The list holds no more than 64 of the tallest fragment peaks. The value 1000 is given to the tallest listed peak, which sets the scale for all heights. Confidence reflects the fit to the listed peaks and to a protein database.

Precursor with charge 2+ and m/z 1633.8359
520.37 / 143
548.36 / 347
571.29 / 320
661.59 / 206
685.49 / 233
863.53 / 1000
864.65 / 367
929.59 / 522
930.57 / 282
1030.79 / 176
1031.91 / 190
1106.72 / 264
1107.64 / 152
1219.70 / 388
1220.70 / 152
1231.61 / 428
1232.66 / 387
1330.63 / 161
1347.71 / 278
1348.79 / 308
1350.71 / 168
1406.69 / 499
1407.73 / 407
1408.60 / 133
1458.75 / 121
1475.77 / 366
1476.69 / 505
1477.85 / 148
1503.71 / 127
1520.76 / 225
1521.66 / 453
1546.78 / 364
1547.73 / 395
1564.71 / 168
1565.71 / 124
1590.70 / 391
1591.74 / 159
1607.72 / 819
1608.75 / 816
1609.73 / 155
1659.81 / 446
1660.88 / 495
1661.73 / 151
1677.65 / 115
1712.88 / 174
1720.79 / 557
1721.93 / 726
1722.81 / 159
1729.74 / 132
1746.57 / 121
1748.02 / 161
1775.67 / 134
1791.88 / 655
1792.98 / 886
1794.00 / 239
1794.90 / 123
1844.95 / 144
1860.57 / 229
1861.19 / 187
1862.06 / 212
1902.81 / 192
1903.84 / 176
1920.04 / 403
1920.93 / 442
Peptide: (itraq8)-SGVISDNELQQALSNGTW(diox)TPFNPVTVR - 85%
PTMs: an iTRAQ 8-plex tag on the N-terminus and dioxidation on W18
Chemical formula: C135[13C]7H224N39[15N]O48
Bonds covered: 15 of 26
Marked peaks:
863.53: b6
1792.98: y16 isotope
1607.72: y14
1608.75: y14 isotope
1721.93: y15 isotope
1791.88: y16
1720.79: y15
929.59: y8
1406.69: y12
1660.88: b13 isotope
1659.81: b13
1920.93: y17 isotope
1407.73: y12 isotope
1920.04: y17
1547.73: b12 isotope
1219.70: b9
864.65: b6 isotope
1475.77: b11
1546.78: b12
548.36: b3
571.29: y5
930.57: y8 isotope
1347.71: b10
1106.72: b8
685.49: y6
1520.76: y13
1862.06: b15 isotope
661.59: b4
1861.19: b15
1030.79: y9
1330.63: b10-NH3
1107.64: b8 isotope
1220.70: b9 isotope
520.37: a3
1729.74: b14-NH3
1503.71: y13-NH3
1458.75: b11-NH3

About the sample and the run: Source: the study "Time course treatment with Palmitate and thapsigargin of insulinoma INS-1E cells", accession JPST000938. organism=Rattus rattus. Sample conditions: material: INS-1E insulinoma cells; strain: INS-1E. Peptides were produced with trypsin as the protease. Instrument: LTQ Orbitrap Velos (fragmentation by CID). Low-resolution MS/MS; allow 0.5 m/z on fragment masses.